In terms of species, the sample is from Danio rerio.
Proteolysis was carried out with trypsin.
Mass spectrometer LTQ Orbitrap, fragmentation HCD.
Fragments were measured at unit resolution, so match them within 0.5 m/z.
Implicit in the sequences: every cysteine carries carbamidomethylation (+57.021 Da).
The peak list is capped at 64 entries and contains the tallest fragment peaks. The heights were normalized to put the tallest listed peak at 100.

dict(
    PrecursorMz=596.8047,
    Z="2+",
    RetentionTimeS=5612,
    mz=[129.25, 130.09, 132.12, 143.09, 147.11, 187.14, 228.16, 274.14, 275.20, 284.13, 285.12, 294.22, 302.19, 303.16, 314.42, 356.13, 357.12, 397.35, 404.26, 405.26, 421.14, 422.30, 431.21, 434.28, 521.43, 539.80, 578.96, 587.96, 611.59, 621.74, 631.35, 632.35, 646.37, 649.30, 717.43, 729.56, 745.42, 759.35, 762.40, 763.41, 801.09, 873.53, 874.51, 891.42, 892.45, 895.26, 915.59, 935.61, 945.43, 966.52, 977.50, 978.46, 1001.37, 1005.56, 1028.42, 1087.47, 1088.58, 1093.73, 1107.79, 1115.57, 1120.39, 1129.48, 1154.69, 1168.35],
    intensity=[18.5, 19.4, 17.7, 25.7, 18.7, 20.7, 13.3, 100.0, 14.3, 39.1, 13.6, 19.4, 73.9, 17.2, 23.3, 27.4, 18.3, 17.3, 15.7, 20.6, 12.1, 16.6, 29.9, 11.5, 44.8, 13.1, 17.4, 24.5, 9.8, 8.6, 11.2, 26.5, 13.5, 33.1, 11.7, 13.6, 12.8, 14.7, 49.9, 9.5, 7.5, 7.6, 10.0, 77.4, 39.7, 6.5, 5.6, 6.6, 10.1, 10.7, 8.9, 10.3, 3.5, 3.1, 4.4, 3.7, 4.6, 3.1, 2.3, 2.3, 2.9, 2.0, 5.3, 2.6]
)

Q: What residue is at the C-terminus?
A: Lysine (K)

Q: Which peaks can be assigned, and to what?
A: y1 +K (147.11), y2 +F (294.22), y3 +Q (422.30), y4 +V (521.43), y5 +Q (649.30), y6 +L (762.40), y7 +E (891.42), b2 +DW (302.19), b3 +E (431.21), y1-H2O (129.25), y1-NH3 (130.09), y3-H2O (404.26), y3-NH3 (405.26), y5-NH3 (632.35), y6-NH3 (745.42), y7-H2O (873.53), y7-NH3 (874.51), b2-H2O (284.13), b8-H2O (1028.42), a2 (274.14), precursor-H2O++ (587.96), y6 M+1 (763.41), y7 M+1 (892.45)

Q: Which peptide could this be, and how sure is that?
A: DWELQVQFK - almost certain, 99%